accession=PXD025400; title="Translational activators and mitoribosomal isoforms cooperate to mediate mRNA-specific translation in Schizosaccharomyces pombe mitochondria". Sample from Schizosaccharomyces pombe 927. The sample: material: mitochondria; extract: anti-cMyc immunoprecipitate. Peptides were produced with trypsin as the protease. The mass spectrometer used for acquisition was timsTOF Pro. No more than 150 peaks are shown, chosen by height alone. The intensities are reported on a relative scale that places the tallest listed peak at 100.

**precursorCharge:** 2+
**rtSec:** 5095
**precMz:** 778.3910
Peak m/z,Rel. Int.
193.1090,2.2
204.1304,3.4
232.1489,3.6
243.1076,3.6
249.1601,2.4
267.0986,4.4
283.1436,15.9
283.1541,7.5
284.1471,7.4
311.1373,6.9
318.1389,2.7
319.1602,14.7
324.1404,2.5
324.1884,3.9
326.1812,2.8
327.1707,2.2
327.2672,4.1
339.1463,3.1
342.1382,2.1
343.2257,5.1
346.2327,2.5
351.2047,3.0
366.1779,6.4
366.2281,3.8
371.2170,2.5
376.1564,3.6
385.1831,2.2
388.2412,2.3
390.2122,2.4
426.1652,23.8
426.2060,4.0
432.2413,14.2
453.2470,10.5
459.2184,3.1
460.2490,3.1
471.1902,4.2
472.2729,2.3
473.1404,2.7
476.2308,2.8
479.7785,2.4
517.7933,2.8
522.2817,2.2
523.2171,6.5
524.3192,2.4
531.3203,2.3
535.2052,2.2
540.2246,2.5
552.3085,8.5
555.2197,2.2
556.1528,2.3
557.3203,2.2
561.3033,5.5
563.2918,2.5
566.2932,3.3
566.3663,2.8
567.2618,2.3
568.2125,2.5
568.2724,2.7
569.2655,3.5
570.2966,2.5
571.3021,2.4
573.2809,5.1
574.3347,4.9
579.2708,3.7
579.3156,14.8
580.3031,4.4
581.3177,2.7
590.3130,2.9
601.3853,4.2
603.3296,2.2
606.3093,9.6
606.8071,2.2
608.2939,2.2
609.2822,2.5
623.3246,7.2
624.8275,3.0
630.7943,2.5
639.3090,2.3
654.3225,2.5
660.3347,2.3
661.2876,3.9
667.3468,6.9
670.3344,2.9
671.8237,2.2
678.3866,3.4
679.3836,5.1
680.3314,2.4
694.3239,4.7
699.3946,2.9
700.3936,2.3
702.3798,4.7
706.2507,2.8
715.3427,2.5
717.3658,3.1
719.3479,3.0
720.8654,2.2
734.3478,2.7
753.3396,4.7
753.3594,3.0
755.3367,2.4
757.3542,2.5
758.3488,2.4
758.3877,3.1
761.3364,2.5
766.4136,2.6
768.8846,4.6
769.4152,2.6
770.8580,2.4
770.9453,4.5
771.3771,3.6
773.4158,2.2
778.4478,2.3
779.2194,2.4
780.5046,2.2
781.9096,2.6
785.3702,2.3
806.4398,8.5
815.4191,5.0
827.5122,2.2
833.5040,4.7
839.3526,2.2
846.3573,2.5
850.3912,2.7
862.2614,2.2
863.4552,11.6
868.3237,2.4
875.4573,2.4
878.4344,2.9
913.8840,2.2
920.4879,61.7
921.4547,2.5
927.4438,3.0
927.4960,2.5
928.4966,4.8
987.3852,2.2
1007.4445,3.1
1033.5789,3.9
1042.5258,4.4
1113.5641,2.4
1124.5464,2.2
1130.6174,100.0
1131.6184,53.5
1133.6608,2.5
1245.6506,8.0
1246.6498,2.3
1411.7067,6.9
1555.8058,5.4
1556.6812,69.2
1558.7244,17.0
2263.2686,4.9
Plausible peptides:
* FYDPIGGQVFLDGK, 0.99
Modified residues: none
Elemental formula: C74H106N16O21
Theoretical neutral mass: 1554.7718 Da
Bonds covered: 11 of 13
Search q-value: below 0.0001
Observed mass: 1554.767 Da
Residues the ladder does not order: F1-Y2, G13-K14
Marked peaks:
  204.1304 y2
  319.1602 y3
  432.2413 y4
  579.3156 y5
  678.3866 y6
  806.4398 y7
  863.4552 y8
  920.4879 y9
  1033.5789 y10
  1130.6174 y11
  1245.6506 y12
  623.3246 y12(2+)
  311.1373 b2
  426.1652 b3
  523.2171 b4
  1124.5464 b10
  561.3033 y5-18
  283.1436 a2
  243.1076 GGQ internal
  453.2470 PIGGQ internal
  552.3085 PIGGQV internal
  284.1471 a2 iso1
  1131.6184 y11 iso1
  1246.6498 y12 iso1